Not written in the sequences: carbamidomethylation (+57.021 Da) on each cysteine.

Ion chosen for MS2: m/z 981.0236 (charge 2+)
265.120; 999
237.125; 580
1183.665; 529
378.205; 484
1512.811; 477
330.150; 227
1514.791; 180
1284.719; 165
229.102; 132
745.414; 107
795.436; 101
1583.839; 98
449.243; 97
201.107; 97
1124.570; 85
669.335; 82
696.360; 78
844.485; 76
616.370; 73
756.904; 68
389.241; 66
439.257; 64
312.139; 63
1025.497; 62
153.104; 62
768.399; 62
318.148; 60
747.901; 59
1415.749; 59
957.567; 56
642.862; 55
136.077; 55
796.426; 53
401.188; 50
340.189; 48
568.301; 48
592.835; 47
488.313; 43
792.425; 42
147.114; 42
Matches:
1. TYIAPMTPELVEQVIEK [0.99]
Chemical formula: C89H145N19O28S; Error: +5.1 ppm; Matched intensity: 88%; Neutral mass: 1960.033 Da; Residues the ladder does not order: T1-Y2, P8-E9, I15-E16
Ions assigned: 147.114 y1+, 389.241 y3+, 488.313 y4+, 616.370 y5+, 745.414 y6+, 844.485 y7+, 957.567 y8+, 1183.665 y10+, 1284.719 y11+, 642.862 y11++, 1415.749 y12+, 1512.811 y13+, 756.904 y13++, 1583.839 y14+, 792.425 y14++, 265.120 b2+, 378.205 b3+, 449.243 b4+, 747.901 y13-H2O++, 237.125 a2+, 201.107 int PM-CO, 229.102 int PM, 312.139 int PMT-H2O, 330.150 int PMT, 340.189 int PEL, 401.188 int APMT, 439.257 int PELV, 568.301 int PELVE, 669.335 int PMTPEL, 696.360 int PELVEQ, 136.077 Imm-Y

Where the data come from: Organism: Arabidopsis thaliana. Conditions of this sample: strain: Col-0; genotype: wild type; material: seedlings (cotyledons); treatment: lincomycin; time: 6 days after sowing; extract: soluble protein fraction. Digestion protease: trypsin. Tandem mass spectra were obtained on Q Exactive.